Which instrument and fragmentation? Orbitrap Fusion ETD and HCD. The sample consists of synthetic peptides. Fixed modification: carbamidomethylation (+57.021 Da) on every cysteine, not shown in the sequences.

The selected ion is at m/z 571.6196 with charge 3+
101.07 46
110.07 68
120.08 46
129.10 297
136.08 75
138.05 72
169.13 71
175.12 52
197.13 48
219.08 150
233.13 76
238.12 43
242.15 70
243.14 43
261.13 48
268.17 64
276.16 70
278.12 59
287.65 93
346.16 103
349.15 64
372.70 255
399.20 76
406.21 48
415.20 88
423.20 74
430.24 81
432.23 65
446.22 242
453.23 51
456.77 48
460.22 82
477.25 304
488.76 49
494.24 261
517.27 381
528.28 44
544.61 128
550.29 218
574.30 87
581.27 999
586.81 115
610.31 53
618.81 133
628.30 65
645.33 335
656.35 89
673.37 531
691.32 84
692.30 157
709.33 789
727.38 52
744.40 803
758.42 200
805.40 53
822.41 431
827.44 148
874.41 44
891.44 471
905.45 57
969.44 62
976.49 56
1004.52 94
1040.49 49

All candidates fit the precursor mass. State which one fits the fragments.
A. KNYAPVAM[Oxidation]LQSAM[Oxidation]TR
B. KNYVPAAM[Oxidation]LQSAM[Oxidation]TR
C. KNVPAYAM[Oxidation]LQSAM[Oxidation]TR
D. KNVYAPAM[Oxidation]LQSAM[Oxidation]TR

Select A (KNYAPVAM[Oxidation]LQSAM[Oxidation]TR). The b and y ions that match come to 22 for A, 18 for B, 17 for C and 17 for D.

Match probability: 99%
Matched peaks: y5 581.27; b7 744.40; y6 709.33; b6 673.37; b8 891.44; y7 822.41; y5-CH4SO 517.27; y6-CH4SO 645.33; b4 477.25; y4 494.24; b7++ 372.70; b8++ 446.22; p-CH4SO+++ 550.29; y7-CH4SO 758.42; y6-NH3 692.30; int. AM[Oxidation] 219.08; b8-CH4SO 827.44; y11++ 618.81; y11-CH4SO++ 586.81; y6-H2O++ 346.16; b9 1004.52; b5++ 287.65; int. PVAM[Oxidation]LQ 656.35; int. PVAM[Oxidation] 415.20; b5 574.30; y6-H2O 691.32; b4-NH3 460.22; y4-CH4SO 430.24; int. M[Oxidation]L-CO 233.13; imm. Y 136.08; y3 423.20; int. PV-CO 169.13; y2 276.16; int. LQ 242.15; int. APV 268.17; int. NYA 349.15; y8 969.44; int. NY 278.12; y8-CH4SO 905.45; y9-CH4SO 976.49; b11++ 610.31; y1 175.12; b7-NH3 727.38; y9 1040.49; int. M[Oxidation]L 261.13; b3 406.21; int. PV 197.13; imm. Q 101.07; int. PVAM[Oxidation]L 528.28; b8-NH3 874.41; b2 243.14